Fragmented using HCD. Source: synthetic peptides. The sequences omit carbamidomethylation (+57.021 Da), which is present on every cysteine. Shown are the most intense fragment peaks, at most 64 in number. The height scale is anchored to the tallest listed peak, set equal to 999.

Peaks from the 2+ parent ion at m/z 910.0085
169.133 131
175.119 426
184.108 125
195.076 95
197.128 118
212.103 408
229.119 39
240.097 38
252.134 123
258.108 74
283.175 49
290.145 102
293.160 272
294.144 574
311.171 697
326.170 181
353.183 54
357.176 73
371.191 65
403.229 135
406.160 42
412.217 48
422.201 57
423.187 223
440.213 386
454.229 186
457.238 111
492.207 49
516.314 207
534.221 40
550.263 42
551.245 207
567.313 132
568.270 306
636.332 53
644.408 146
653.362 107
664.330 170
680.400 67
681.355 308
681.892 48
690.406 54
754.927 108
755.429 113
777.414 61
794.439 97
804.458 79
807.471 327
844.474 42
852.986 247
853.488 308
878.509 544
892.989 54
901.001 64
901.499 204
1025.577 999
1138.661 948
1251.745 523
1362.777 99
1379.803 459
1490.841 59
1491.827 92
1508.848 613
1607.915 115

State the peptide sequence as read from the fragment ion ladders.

Converting the precursor at m/z 910.0085 (2+) to neutral mass gives 1818.002 Da.

y series from the C-terminal end, starting value H2O + H+ (19.018):
y1 175.119: +156.101 = R
y2 290.145: +115.026 = D
y3 403.229: +113.084 = L/I
y4 516.314: +113.085 = L/I
y5 644.408: +128.094 = K
y6 807.471: +163.063 = Y
y7 878.509: +71.038 = A
y8 1025.577: +147.068 = F
y9 1138.661: +113.084 = L/I
y10 1251.745: +113.084 = L/I
y11 1379.803: +128.058 = Q
y12 1508.848: +129.045 = E
y13 1607.915: +99.067 = V
Step from the final y ion to the whole peptide (MH+): 211.09 = maybe N + P; order not shown

The b ladder begins at 1.007 (a proton) and is read from the N-terminus:
b2 212.103: +211.096 = maybe N + P; order not shown
b3 311.171: +99.068 = V
b4 440.213: +129.042 = E
b5 568.270: +128.057 = Q
b6 681.355: +113.085 = L/I
b7 794.439: +113.084 = L/I

Result: [gap 211.096]VEQLLFAYKLLDR, incomplete where a mass is shown. Each L may be isoleucine.

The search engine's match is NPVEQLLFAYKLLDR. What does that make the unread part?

211.096 = NP (calculated 211.096)
Calculated mass 1818.004 Da; observed 1818.002 Da.

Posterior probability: 99%
Explained peaks: 169.13 internal PV-CO, 175.12 y1, 184.11 a2, 195.08 b2-NH3, 197.13 internal PV, 212.10 b2, 229.12 internal VE, 240.10 internal EQ-H2O, 258.11 internal EQ, 283.18 a3, 290.15 y2, 293.16 b3-H2O, 294.14 b3-NH3, 311.17 b3, 326.17 internal PVE, 353.18 internal EQL-H2O, 357.18 internal VEQ, 371.19 internal EQL, 403.23 y3, 412.22 a4, 422.20 b4-H2O, 423.19 b4-NH3, 440.21 b4, 454.23 internal PVEQ, 516.31 y4, 550.26 b5-H2O, 551.25 b5-NH3, 567.31 internal PVEQL, 568.27 b5, 644.41 y5, 653.36 a6, 664.33 b6-NH3, 680.40 internal PVEQLL, 681.36 b6, 681.89 y11-NH3^2+, 690.41 y11^2+, 754.93 y12^2+, 755.43 y12^2+ isotope, 777.41 b7-NH3, 794.44 b7, 804.46 y13^2+, 807.47 y6, 844.47 y14-NH3^2+, 852.99 y14^2+, 853.49 y14^2+ isotope, 878.51 y7, 901.00 p-H2O^2+, 901.50 p-NH3^2+, 1025.58 y8, 1138.66 y9, 1251.75 y10, 1362.78 y11-NH3, 1379.80 y11, 1490.84 y12-H2O, 1491.83 y12-NH3, 1508.85 y12, 1607.92 y13